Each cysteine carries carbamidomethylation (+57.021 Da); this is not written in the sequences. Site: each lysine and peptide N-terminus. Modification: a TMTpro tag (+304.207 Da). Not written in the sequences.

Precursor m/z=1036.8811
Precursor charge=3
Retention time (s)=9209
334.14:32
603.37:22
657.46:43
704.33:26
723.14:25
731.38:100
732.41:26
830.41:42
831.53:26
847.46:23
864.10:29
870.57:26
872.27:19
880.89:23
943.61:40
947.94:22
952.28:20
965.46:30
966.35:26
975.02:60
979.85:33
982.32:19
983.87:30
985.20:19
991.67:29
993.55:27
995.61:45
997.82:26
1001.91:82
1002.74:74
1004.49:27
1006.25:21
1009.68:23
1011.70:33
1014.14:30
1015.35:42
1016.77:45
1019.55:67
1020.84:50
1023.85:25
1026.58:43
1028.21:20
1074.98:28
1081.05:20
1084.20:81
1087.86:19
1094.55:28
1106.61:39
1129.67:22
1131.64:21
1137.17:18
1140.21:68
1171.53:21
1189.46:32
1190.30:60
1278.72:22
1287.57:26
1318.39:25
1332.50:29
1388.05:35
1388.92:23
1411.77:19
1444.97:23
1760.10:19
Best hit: ILLLDEATSALDAENEYLVQEALDR
Reliability: 90%
Chemical formula: C130[13C]7H223N31[15N]2O48; Theoretical neutral mass: 3107.6199 Da; Error: +0.5 ppm; Share of listed intensity explained: 27%; Cleavages seen: 8 of 24; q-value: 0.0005; Protein: ATP-binding cassette sub-family B member 10, mitochondrial (ABCB10, Q9NRK6); Protein positions: 654-678; Neutral mass: 3107.621 Da
Annotation: 603.37 (y(5)); 723.14 (b(11) 2+); 731.38 (y(6)); 732.41 (y(6) isotope); 830.41 (y(7)); 831.53 (y(7) isotope); 943.61 (y(8)); 1001.91 (b(16) 2+); 1106.61 (y(9)); 1140.21 (b(18) 2+); 1189.46 (b(19) 2+); 1318.39 (b(21) 2+); 1444.97 (b(11)); 1760.10 (b(14))

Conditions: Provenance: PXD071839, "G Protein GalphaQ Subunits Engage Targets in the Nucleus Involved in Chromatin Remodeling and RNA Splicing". The biological material was derived from Homo sapiens. Conditions of this sample: strain: HEK293A; material: cells; extract: streptavidin pulldown of biotinylated proteins; multiplexed conditions: Galphaq(Q209L)-TurboID, Galphaq(wild type)-TurboID, TurboID-CaaX control. The peptides come from proteins digested with trypsin. The fragmentation method was CID, and the measurements were made on Orbitrap Fusion. Fragment tolerance: 0.5 m/z.